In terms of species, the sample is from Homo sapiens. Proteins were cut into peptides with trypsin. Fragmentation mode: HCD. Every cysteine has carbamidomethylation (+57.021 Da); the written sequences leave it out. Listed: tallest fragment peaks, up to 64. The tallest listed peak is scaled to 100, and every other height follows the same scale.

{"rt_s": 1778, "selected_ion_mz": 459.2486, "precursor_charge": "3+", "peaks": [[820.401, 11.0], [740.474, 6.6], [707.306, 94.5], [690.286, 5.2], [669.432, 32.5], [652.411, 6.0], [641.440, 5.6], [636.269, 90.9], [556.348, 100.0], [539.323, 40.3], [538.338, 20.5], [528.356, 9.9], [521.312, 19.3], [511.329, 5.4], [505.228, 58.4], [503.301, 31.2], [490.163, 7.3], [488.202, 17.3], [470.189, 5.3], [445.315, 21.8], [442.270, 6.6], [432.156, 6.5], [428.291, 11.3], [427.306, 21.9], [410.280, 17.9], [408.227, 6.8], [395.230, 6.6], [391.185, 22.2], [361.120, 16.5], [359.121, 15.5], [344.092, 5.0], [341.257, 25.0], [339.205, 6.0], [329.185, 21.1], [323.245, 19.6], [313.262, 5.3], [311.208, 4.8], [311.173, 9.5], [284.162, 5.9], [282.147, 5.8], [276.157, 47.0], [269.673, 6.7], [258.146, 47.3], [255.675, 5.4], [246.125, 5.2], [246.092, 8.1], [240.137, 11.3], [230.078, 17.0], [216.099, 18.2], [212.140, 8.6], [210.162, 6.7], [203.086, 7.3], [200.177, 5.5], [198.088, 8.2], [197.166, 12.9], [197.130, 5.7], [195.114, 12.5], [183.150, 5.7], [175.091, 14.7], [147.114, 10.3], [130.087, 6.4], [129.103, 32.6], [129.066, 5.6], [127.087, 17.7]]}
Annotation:
147.11: y1 +K
276.16: y2 +E
391.19: y3 +D
505.23: y4 +N
636.27: y5 +M
707.31: y6 +A
341.26: b3 +KVI
428.29: b4 +S
556.35: b5 +Q
669.43: b6 +I
740.47: b7 +A
129.10: y1-H2O
130.09: y1-NH3
258.15: y2-H2O
488.20: y4-NH3
690.29: y6-NH3
210.16: b2-H2O
323.25: b3-H2O
410.28: b4-H2O
538.34: b5-H2O
539.32: b5-NH3
269.67: b5-H2O^2
652.41: b6-NH3
200.18: a2
313.26: a3
528.36: a5
641.44: a6
175.09: AM-CO internal
198.09: SQ-H2O internal
203.09: AM internal
216.10: SQ internal
230.08: ND internal
246.09: MN internal
311.17: ISQ-H2O internal
329.19: ISQ internal
359.12: NDE internal
361.12: MND internal
432.16: AMND internal
442.27: ISQI internal
490.16: MNDE internal
Interpretation: KVISQIAMNDEK
Match probability: 0.99
PTMs: none
Molecular formula: C58H102N16O20S
Precursor mass error: +4.6 ppm
Intensity explained: 79%
Protein match: Sodium-dependent phosphate transport protein 2B (SLC34A2, O95436)
Residues: 281-292